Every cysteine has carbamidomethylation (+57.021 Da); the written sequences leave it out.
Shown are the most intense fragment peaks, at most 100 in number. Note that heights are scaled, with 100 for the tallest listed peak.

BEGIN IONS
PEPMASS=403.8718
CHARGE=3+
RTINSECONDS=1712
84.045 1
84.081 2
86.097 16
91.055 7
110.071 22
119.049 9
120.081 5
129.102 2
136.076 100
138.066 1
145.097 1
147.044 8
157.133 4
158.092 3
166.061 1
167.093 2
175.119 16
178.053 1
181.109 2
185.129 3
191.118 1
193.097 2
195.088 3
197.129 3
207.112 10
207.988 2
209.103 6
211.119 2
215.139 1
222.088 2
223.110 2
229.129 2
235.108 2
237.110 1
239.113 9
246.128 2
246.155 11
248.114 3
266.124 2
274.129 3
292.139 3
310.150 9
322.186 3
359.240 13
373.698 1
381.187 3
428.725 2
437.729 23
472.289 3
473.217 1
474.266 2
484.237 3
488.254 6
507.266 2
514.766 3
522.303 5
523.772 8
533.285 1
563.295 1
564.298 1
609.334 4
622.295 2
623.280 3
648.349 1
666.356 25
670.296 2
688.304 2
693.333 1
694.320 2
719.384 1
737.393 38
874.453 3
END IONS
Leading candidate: YATHAGSYLAR
Chance of being right: 0.99
Alternatives: none close
Monoisotopic mass: 1208.5938 Da | Precursor mass error: -0.2 ppm | Matched intensity: 80% | Bond coverage: 10 of 10 | From protein: 5-methyltetrahydropteroyltriglutamate-homocysteine S-methyltransferase (RAM_26780, A0A9R0P042) | Residues: 105-115 | Organism: Amycolatopsis mediterranei | Order not fixed by the main ion series: none
Fragment matches:
86.097,Imm-L/I
110.071,Imm-H
136.076,Imm-Y
157.133,internal LA-CO
158.092,y(1)-NH3
175.119,y(1)
181.109,internal HA-CO
185.129,internal LA
207.112,a(2)
209.103,internal HA
211.119,internal TH-CO
229.129,y(2)-NH3
235.108,b(2)
237.110,b(4)(2+)
239.113,internal TH
246.155,y(2)
266.124,internal HAG
292.139,internal ATH-H2O
310.150,internal ATH
359.240,y(3)
381.187,internal ATHA
428.725,y(8)-H2O(2+)
437.729,y(8)(2+)
473.217,b(4)
488.254,y(9)(2+)
514.766,y(10)-H2O(2+)
522.303,y(4)
523.772,y(10)(2+)
609.334,y(5)
648.349,y(6)-H2O
666.356,y(6)
670.296,b(7)-H2O
688.304,b(7)
719.384,y(7)-H2O
737.393,y(7)
874.453,y(8)

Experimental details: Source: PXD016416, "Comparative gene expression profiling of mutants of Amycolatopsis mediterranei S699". The sample derives from Amycolatopsis mediterranei S699. Conditions of this sample: material: cells. Digestion protease: trypsin. Instrument | Q Exactive.